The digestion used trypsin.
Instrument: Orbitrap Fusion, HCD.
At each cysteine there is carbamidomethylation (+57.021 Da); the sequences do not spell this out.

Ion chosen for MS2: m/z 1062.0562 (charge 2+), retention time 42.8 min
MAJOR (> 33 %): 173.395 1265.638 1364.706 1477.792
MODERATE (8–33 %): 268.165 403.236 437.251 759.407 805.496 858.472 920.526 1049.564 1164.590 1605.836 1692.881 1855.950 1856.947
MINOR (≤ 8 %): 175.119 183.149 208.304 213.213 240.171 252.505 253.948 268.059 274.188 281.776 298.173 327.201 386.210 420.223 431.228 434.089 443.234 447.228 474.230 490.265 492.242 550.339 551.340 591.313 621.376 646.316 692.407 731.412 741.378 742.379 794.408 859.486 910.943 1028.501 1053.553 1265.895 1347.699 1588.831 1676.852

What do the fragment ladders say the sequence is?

The neutral mass calculated from the precursor m/z 1062.0562 and charge 2+ is 2122.098 Da.

y ions, from the C-terminus, starting at water plus a proton (19.018):
y1 175.119: +156.101 = R
y2 274.188: +99.069 = V
y3 437.251: +163.063 = Y
y4 550.339: +113.088 = L/I
y5 621.376: +71.037 = A
y6 692.407: +71.031 = A
y7 805.496: +113.089 = L/I
y8 920.526: +115.030 = D
y9 1049.564: +129.038 = E
y10 1164.590: +115.026 = D
y11 1265.638: +101.048 = T
y12 1364.706: +99.068 = V
y13 1477.792: +113.086 = L/I
y14 1605.836: +128.044 = Q
y15 1692.881: +87.045 = S
y16 1855.950: +163.069 = Y
MH+ minus the last y ion: 267.16 = a gap (residues unknown)

Series: b; read from: N-terminus; start: a proton (1.007):
b ion 268.165: +267.158 = a gap (residues unknown)
b ion 431.228: +163.063 = Y
b ion 646.316: +215.088 = a gap (could be N + T, or Q + S, in either order)
b ion 759.407: +113.091 = L/I
b ion 858.472: +99.065 = V

So far the sequence reads (267.158 Da)YSQLVTDEDLAALYVR, with masses in place of the unread parts. Read L as L or I.

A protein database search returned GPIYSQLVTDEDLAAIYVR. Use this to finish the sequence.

GPI weighs 267.158, for the gap of 267.158.
Whole peptide: calculated 2122.095 Da, measured 2122.098.

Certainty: 0.99
Matched peaks:
175.119: y(1) +R
274.188: y(2) +V
437.251: y(3) +Y
550.339: y(4) +I
621.376: y(5) +A
692.407: y(6) +A
805.496: y(7) +L
920.526: y(8) +D
1049.564: y(9) +E
1164.590: y(10) +D
1265.638: y(11) +T
1364.706: y(12) +V
1477.792: y(13) +L
1605.836: y(14) +Q
1692.881: y(15) +S
1855.950: y(16) +Y
268.165: b(3) +GPI
431.228: b(4) +Y
646.316: b(6) +SQ
759.407: b(7) +L
858.472: b(8) +V
420.223: y(3)-NH3
1347.699: y(12)-NH3
1588.831: y(14)-NH3
742.379: b(7)-NH3
240.171: a(3)
403.236: a(4)
731.412: a(7)
1053.553: p-NH3++
492.242: int IYSQ
1856.947: y(16) isotope